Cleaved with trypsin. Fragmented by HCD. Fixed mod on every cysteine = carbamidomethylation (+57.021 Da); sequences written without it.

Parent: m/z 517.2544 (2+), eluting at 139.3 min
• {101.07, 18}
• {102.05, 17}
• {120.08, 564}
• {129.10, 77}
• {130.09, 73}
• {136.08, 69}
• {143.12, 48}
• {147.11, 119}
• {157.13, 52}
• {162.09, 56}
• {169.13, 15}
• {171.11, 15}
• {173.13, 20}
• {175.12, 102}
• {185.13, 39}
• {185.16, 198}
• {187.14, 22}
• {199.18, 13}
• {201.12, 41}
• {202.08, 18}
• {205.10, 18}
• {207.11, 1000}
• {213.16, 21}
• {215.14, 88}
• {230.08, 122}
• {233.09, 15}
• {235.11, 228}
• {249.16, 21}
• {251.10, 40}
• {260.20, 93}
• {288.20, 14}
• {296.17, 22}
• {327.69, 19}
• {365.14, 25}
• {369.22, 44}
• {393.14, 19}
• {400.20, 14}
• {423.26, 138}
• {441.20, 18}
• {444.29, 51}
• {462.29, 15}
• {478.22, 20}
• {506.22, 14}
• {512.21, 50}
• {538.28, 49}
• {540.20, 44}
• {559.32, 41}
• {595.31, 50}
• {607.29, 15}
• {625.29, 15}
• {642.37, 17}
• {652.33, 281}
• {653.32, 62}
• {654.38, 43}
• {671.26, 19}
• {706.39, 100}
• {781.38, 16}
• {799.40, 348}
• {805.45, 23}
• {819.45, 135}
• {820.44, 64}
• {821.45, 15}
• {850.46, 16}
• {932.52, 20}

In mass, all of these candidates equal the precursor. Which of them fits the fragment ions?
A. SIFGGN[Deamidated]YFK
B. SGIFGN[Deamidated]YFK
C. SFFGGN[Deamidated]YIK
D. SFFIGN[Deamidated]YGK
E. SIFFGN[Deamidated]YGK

Choice C, SFFGGN[Deamidated]YIK. b and y ions matched in the spectrum: 2 for A, 1 for B, 9 for C, 5 for D and 2 for E.

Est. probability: 0.99
Labelled peaks: a2 at 207.11, imm F at 120.08, y7 at 799.40, y6 at 652.33, b2 at 235.11, y3 at 423.26, internal GGN[Deamidated] at 230.08, y1 at 147.11, y2 at 260.20, y1-H2O at 129.10, y1-NH3 at 130.09, imm Y at 136.08, y5 at 595.31, y4 at 538.28, internal GGN[Deamidated]Y at 393.14, internal FG at 205.10, y7++ at 400.20